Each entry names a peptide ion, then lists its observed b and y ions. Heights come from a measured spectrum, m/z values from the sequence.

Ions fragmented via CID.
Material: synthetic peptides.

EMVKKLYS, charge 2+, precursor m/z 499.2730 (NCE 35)
261.0904 (296) (b2)
269.1132 (852) (y2)
319.6972 (74) (y5²⁺)
360.1588 (74) (b3)
365.2200 (74) (b6²⁺)
369.2314 (444) (y6²⁺)
382.1973 (148) (y3)
434.7517 (1000) (y7²⁺)
446.7517 (667) (b7²⁺)
488.2537 (111) (b4)
510.2922 (407) (y4)
616.3487 (111) (b5)
638.3872 (741) (y5)
729.4327 (667) (b6)
737.4556 (926) (y6)
892.4961 (74) (b7)

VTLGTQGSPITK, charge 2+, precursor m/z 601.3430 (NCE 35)
201.1234 (50) (b2)
248.1605 (110) (y2)
361.2445 (20) (y3)
371.2289 (70) (b4)
416.2322 (30) (y8²⁺)
458.2973 (500) (y4)
472.2766 (50) (b5)
501.2849 (1000) (y10²⁺)
545.3293 (130) (y5)
551.8088 (170) (y11²⁺)
657.3566 (40) (b7)
730.4094 (310) (y7)
744.3887 (100) (b8)
831.4570 (180) (y8)
888.4785 (490) (y9)
954.5255 (80) (b10)
1001.5626 (240) (y10)
1055.5731 (50) (b11)
1102.6102 (10) (y11)

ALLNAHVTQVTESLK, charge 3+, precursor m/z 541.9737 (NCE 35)
185.1284 (40) (b2)
402.7267 (10) (y7²⁺)
474.7667 (30) (b9²⁺)
476.2715 (10) (y4)
524.3009 (30) (b10²⁺)
571.3142 (10) (y10²⁺)
574.8248 (10) (b11²⁺)
577.3192 (40) (y5)
606.8328 (20) (y11²⁺)
663.8542 (180) (y12²⁺)
676.3876 (30) (y6)
720.3963 (1000) (y13²⁺)
776.9383 (20) (y14²⁺)
804.4462 (10) (y7)

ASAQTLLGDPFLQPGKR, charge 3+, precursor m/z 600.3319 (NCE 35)
358.1721 (50) (b4)
423.2532 (20) (y7²⁺)
457.2881 (40) (y4)
459.2198 (40) (b5)
471.7796 (410) (y8²⁺)
529.2931 (90) (y9²⁺)
557.8038 (1000) (y10²⁺)
572.3038 (160) (b6)
585.3467 (20) (y5)
614.3458 (550) (y11²⁺)
670.8879 (470) (y12²⁺)
685.3879 (150) (b7)
721.4117 (430) (y13²⁺)
742.4094 (20) (b8)
785.4410 (240) (y14²⁺)
812.9383 (20) (b16²⁺)
820.9596 (200) (y15²⁺)
857.4363 (20) (b9)
864.4756 (30) (y16²⁺)
942.5519 (20) (y8)

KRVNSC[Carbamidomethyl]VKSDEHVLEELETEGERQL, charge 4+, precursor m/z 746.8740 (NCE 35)
260.1605 (20) (y2)
416.2616 (80) (y3)
481.2329 (40) (y8²⁺)
486.7740 (20) (b8²⁺)
513.9280 (70) (b13³⁺)
530.2900 (10) (b9²⁺)
545.3042 (50) (y4)
551.6227 (80) (b14³⁺)
585.3467 (40) (b5)
587.8035 (60) (b10²⁺)
594.6370 (40) (b15³⁺)
602.3256 (220) (y5)
604.2988 (20) (y15³⁺)
637.6511 (120) (b16³⁺)
666.8175 (40) (y11²⁺)
671.6517 (20) (y17³⁺)
675.3458 (430) (b17³⁺)
714.3501 (1000) (y18³⁺)
718.3600 (350) (b18³⁺)
720.8542 (60) (b12²⁺)
723.3596 (30) (y12²⁺)
731.3682 (110) (y6)
752.0426 (30) (b19³⁺)
770.3884 (60) (b13²⁺)
795.0568 (370) (b20³⁺)
814.0640 (140) (b21³⁺)
826.9305 (50) (b14²⁺)
832.4159 (120) (y7)
844.4458 (20) (b7)
857.0781 (350) (b22³⁺)
867.7414 (10) (y22³⁺)
891.4518 (50) (b15²⁺)
951.7980 (420) (b24³⁺)
952.7979 (200) (y24³⁺)
955.9731 (80) (b16²⁺)
961.4585 (90) (y8)
963.4580 (30) (y16²⁺)
1006.9740 (70) (y17²⁺)
1012.5151 (70) (b17²⁺)
1074.5426 (20) (y9)
1077.0364 (80) (b18²⁺)
1127.5603 (20) (b19²⁺)
1203.5852 (10) (y10)

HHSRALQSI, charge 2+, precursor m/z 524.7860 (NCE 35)
219.1339 (30) (y2)
275.1251 (340) (b2)
347.1925 (80) (y3)
351.6934 (20) (b6²⁺)
415.7226 (410) (b7²⁺)
456.2565 (1000) (y8²⁺)
459.2386 (220) (b8²⁺)
460.2766 (100) (y4)
518.2582 (20) (b4)
589.2953 (20) (b5)
687.4148 (60) (y6)
702.3794 (90) (b6)
774.4468 (620) (y7)
830.4380 (50) (b7)
911.5057 (130) (y8)

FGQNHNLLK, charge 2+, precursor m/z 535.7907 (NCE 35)
205.0972 (51) (b2)
260.1969 (179) (y2)
312.6950 (26) (y5²⁺)
333.1557 (103) (b3)
349.6539 (103) (b6²⁺)
373.2809 (103) (y3)
406.1959 (256) (b7²⁺)
433.7458 (128) (y7²⁺)
447.1987 (103) (b4)
462.2565 (820) (y8²⁺)
487.3239 (333) (y4)
584.2576 (205) (b5)
624.3828 (308) (y5)
698.3005 (128) (b6)
738.4257 (461) (y6)
811.3846 (513) (b7)
866.4843 (103) (y7)
923.5057 (103) (y8)
924.4686 (1000) (b8)

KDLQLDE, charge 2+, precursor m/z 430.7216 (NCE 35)
148.0604 (330) (y1)
244.1292 (30) (b2)
263.0874 (710) (y2)
299.6816 (20) (b5²⁺)
357.2133 (320) (b3)
376.1714 (460) (y3)
485.2718 (560) (b4)
504.2300 (140) (y4)
598.3559 (1000) (b5)
617.3141 (50) (y5)
713.3828 (1000) (b6)

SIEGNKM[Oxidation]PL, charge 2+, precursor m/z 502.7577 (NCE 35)
201.1234 (120) (b2)
229.1547 (900) (y2)
330.1660 (20) (b3)
376.1901 (60) (y3)
387.1874 (40) (b4)
388.6840 (60) (b7²⁺)
402.6996 (120) (y7²⁺)
437.2104 (230) (b8²⁺)
459.2417 (10) (y8²⁺)
618.3279 (50) (y5)
629.3253 (110) (b6)
675.3494 (250) (y6)
776.3607 (1000) (b7)
804.3920 (260) (y7)
873.4135 (50) (b8)

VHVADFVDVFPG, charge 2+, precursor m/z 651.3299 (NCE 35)
320.1605 (140) (y3)
491.7533 (70) (b9²⁺)
522.2671 (10) (b5)
534.2559 (30) (y5)
565.2875 (120) (b10²⁺)
613.8138 (80) (b11²⁺)
633.3243 (40) (y6)
669.3355 (10) (b6)
768.4039 (70) (b7)
883.4308 (40) (b8)
982.4993 (320) (b9)
1129.5676 (1000) (b10)

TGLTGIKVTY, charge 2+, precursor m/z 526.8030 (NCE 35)
159.0764 (30) (b2)
182.0812 (530) (y1)
272.1605 (230) (b3)
283.1288 (330) (y2)
312.1918 (10) (y5²⁺)
340.7025 (20) (y6²⁺)
373.2082 (280) (b4)
382.1973 (60) (y3)
385.7422 (20) (b8²⁺)
391.2263 (30) (y7²⁺)
430.2296 (80) (b5)
436.2660 (230) (b9²⁺)
447.7684 (170) (y8²⁺)
476.2791 (10) (y9²⁺)
510.2922 (450) (y4)
543.3137 (280) (b6)
623.3763 (200) (y5)
671.4086 (80) (b7)
680.3978 (750) (y6)
770.4771 (440) (b8)
781.4454 (930) (y7)
871.5247 (1000) (b9)
894.5295 (80) (y8)
951.5510 (20) (y9)